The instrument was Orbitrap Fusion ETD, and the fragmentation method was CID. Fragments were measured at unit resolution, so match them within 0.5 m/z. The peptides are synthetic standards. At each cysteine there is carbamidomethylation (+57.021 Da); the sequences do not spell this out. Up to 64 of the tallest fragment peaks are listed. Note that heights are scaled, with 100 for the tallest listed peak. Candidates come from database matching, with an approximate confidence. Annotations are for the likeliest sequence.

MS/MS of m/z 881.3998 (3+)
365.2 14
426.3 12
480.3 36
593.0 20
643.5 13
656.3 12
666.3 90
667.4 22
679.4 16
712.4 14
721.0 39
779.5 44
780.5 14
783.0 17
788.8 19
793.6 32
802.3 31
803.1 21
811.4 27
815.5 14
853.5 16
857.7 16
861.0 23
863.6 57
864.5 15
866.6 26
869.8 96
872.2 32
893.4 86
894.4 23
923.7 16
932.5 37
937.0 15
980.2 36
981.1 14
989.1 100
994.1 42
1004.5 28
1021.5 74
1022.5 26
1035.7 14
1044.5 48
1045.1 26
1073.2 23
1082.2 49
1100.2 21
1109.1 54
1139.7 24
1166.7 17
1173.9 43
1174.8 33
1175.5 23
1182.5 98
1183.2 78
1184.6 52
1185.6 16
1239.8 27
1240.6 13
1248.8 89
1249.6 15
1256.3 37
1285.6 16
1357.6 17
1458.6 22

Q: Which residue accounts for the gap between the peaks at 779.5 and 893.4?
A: The peaks are 113.9 apart, matching asparagine (N) with residue mass 114.0.

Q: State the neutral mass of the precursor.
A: Computed: 2641.178 Da. Method: (m/z − 1.00728) × 3.

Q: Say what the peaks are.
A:
365.2,y3 +AFK
480.3,y4 +D
666.3,y5 +W
779.5,y6 +L
893.4,y7 +N
1021.5,y8 +Q
1184.6,y9 +Y
593.0,y9++
1285.6,y10 +T
643.5,y10++
815.5,y13++ +KDT
872.2,y14++ +N
937.0,y15++ +E
994.1,y16++ +N
1044.5,y17++ +T
1109.1,y18++ +E
1182.5,y19++ +F
788.8,y19+++
1256.3,y20++ +F
426.3,b3 +MFF
656.3,b5 +ET
1357.6,b11
679.4,b11++
1458.6,b12 +T
811.4,b13++ +Y
932.5,b15++ +QN
989.1,b16++ +L
1082.2,b17++ +W
1139.7,b18++ +D
1248.8,b20++ +AF
1004.5,y8-NH3
1100.2,y18-H2O++
721.0,b12-H2O++
667.4,y5 M+1
780.5,y6 M+1
894.4,y7 M+1
1022.5,y8 M+1
1185.6,y9 M+1

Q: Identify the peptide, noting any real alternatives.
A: MFFETNENKDTTYQNLWDAFK [near certain]

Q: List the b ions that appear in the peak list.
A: b3, b5, b11, b12, b13, b15, b16, b17, b18 and b20.

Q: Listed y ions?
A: y3, y4, y5, y6, y7, y8, y9, y10, y13, y14, y15, y16, y17, y18, y19 and y20.